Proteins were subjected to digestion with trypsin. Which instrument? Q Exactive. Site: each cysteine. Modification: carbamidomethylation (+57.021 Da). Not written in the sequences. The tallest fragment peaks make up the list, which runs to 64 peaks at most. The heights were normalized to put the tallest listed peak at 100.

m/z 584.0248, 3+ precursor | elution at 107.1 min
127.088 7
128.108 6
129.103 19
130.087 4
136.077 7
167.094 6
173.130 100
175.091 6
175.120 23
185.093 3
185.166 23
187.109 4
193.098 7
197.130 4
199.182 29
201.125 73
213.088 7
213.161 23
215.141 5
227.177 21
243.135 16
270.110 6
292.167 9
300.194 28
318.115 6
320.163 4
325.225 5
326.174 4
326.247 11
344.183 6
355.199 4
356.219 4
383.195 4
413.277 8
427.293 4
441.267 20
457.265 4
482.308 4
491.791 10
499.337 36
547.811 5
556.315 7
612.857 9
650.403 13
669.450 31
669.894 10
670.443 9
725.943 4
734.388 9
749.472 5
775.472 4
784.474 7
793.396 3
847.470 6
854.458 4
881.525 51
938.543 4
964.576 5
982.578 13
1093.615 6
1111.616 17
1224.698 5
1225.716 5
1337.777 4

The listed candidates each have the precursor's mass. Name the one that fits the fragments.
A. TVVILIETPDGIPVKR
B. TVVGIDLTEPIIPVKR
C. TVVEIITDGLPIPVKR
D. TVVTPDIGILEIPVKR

Choice A (TVVILIETPDGIPVKR). Totals of matched b and y ions: 18 for A, 6 for B, 6 for C and 6 for D.

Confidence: secure, 99%
Fragment ions: {"173.13": "a2", "175.12": "y1", "185.09": "internal-PD-CO", "185.17": "internal-VI-CO", "197.13": "internal-PV", "199.18": "internal-IL-CO", "201.13": "b2", "213.09": "internal-PD", "213.16": "internal-VI", "215.14": "internal-IE-CO", "227.18": "internal-IL", "243.14": "internal-IE", "270.11": "internal-PDG", "300.19": "b3", "325.23": "internal-PVK", "326.17": "internal-IET-H2O", "326.25": "internal-VIL", "344.18": "internal-IET", "356.22": "internal-LIE", "383.20": "internal-PDGI", "413.28": "b4", "441.27": "y8++", "457.27": "internal-LIET", "482.31": "y4-NH3", "491.79": "y9++", "499.34": "y4", "556.32": "y10++", "612.86": "y11++", "669.45": "y6", "725.94": "y13++", "775.47": "y14++", "784.47": "y7", "881.53": "y8", "964.58": "y9-H2O", "982.58": "y9", "1093.62": "y10-H2O", "1111.62": "y10", "1224.70": "y11", "1337.78": "y12"}